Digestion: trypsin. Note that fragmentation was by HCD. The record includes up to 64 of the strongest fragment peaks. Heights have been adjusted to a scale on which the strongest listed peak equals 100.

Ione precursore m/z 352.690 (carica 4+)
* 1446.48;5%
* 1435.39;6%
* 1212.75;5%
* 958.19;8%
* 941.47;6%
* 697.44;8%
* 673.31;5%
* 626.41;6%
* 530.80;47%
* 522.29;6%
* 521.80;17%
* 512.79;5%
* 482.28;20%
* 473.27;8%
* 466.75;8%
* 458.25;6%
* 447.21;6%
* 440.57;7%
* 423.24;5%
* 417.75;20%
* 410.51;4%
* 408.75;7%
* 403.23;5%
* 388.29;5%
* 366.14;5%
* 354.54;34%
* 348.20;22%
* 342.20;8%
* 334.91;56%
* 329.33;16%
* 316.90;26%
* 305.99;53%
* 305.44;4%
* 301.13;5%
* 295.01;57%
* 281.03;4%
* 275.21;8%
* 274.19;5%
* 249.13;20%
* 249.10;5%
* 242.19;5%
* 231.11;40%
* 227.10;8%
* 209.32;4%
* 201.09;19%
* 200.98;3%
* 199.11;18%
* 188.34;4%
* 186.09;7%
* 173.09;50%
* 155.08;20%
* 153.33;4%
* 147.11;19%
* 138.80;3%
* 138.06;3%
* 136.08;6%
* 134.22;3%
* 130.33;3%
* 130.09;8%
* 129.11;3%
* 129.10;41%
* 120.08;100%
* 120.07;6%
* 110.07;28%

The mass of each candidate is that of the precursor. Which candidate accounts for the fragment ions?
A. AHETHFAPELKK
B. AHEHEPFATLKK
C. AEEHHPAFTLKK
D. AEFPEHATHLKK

Candidate D: AEFPEHATHLKK. b and y ions matched to peaks: 3 for A, 3 for B, 5 for C and 10 for D.

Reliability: 0.90
Ion assignments:
110.07  H immonium
120.08  F immonium
129.10  y1-H2O
130.09  y1-NH3
147.11  y1
173.09  a2
201.09  b2
275.21  y2
388.29  y3
403.23  y10+++
408.75  y7-H2O++
417.75  y7++
423.24  internal ATHL
447.21  internal HATH
473.27  y8-H2O++
482.28  y8++
521.80  y9-H2O++
522.29  y9-NH3++
530.80  y9++
626.41  y5
673.31  internal PEHATH
697.44  y6